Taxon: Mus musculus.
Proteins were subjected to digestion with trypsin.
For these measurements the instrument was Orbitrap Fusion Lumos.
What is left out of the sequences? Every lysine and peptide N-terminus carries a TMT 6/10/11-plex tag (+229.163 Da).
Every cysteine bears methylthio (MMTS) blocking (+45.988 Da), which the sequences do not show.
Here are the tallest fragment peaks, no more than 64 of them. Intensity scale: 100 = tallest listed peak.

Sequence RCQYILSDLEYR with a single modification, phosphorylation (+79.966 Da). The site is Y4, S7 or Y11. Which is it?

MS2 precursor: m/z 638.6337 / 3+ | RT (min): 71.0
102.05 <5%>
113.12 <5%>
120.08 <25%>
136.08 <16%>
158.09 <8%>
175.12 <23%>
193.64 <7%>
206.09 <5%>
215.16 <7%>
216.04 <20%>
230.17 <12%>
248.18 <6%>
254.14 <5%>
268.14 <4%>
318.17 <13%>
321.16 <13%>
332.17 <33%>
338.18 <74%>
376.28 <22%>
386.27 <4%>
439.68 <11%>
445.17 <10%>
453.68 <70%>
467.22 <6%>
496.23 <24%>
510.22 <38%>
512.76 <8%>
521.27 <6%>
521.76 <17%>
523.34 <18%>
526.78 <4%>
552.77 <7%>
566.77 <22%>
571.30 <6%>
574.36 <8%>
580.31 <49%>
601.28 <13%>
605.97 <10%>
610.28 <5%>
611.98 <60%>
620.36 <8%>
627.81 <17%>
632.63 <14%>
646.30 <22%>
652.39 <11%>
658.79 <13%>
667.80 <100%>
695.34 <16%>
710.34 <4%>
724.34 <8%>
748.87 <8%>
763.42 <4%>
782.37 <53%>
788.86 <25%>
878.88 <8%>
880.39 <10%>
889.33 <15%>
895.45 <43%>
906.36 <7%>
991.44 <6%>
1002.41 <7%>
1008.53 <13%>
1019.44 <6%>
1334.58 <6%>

Assigned site Y4: RCQY[Phospho]ILSDLEYR. A modification at Y4 accounts for b4++ at 453.68, y6 at 782.37 and y7 at 895.45, whereas one at S7 does not. Localization to Y4 is in line with y2 at 338.18, b4++ at 453.68 and b8++ at 667.80; localization to Y11 is not.

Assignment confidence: high
Assigned peaks: E immonium at 102.05 | Y immonium at 136.08 | y1-NH3 at 158.09 | y1 at 175.12 | b1++ at 193.64 | Y(ph) immonium at 216.04 | cleaved tag at 230.17 | b2++ at 268.14 | y2-NH3 at 321.16 | b3++ at 332.17 | y2 at 338.18 | b1 at 386.27 | b4-NH3++ at 445.17 | b4++ at 453.68 | y3 at 467.22 | b5++ at 510.22 | b6++ at 566.77 | y4 at 580.31 | b7-H2O++ at 601.28 | p-H3PO4+++ at 605.97 | b7++ at 610.28 | p-H2O+++ at 632.63 | b3-NH3 at 646.30 | b8-H2O++ at 658.79 | b8++ at 667.80 | y5 at 695.34 | b9++ at 724.34 | y6 at 782.37 | b10++ at 788.86 | b4-NH3 at 889.33 | y7 at 895.45 | b4 at 906.36 | a5 at 991.44 | b5-NH3 at 1002.41 | y8 at 1008.53 | b5 at 1019.44 | b8 at 1334.58